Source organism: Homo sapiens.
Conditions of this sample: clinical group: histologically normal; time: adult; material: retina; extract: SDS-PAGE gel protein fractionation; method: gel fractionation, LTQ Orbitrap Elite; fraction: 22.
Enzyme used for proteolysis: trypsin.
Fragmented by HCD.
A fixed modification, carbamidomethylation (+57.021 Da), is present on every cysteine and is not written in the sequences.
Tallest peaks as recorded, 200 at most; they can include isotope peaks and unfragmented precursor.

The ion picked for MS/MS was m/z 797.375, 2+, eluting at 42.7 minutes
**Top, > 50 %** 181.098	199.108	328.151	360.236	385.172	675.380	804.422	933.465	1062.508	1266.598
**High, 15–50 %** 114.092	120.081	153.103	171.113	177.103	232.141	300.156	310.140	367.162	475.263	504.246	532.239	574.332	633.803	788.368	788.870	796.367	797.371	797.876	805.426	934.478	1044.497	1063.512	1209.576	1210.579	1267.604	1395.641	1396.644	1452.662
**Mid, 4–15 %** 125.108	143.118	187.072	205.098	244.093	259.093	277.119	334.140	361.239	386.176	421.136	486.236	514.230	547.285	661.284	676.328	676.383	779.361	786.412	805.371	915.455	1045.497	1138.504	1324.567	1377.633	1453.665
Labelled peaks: 360.236 = y3; 475.263 = y4; 574.332 = y5; 675.380 = y6; 804.422 = y7; 933.465 = y8; 1062.508 = y9; 1209.576 = y10; 1266.598 = y11; 633.803 = y11++; 1395.641 = y12; 1452.662 = y13; 199.108 = b2; 328.151 = b3; 385.172 = b4; 532.239 = b5; 661.284 = b6; 786.412 = y7-H2O; 915.455 = y8-H2O; 1044.497 = y9-H2O; 1377.633 = y12-H2O; 181.098 = b2-H2O; 310.140 = b3-H2O; 367.162 = b4-H2O; 514.230 = b5-H2O; 114.092 = a1; 171.113 = a2; 300.156 = a3; 504.246 = a5; 788.368 = precursor-H2O++; 797.371 = precursor++; 177.103 = int GF-CO; 187.072 = int GE; 205.098 = int GF; 244.093 = int GEG; 259.093 = int EE; 277.119 = int FE; 334.140 = int EGF; 120.081 = Imm-F; 361.239 = y3 13C; 386.176 = b4 13C; 676.383 = y6 13C; 788.870 = precursor-H2O++ 13C; 797.876 = precursor++ 13C; 805.426 = y7 13C; 1045.497 = y9-H2O 13C; 1063.512 = y9 13C; 1210.579 = y10 13C; 1267.604 = y11 13C; 1396.644 = y12 13C; 1453.665 = y13 13C
Best candidate: [Acetyl]-VGEGFEEETVDGRK (confidence 0.99)
Modified residues: acetylation on the N-terminus
Chemical formula: C67H104N18O27
Calculated mass: 1592.7318 Da
Protein match: Cellular retinoic acid-binding protein 1 (CRABP1, P29762)
Position in protein: 68-81
Taxon: Homo sapiens
Observed mass: 1592.735 Da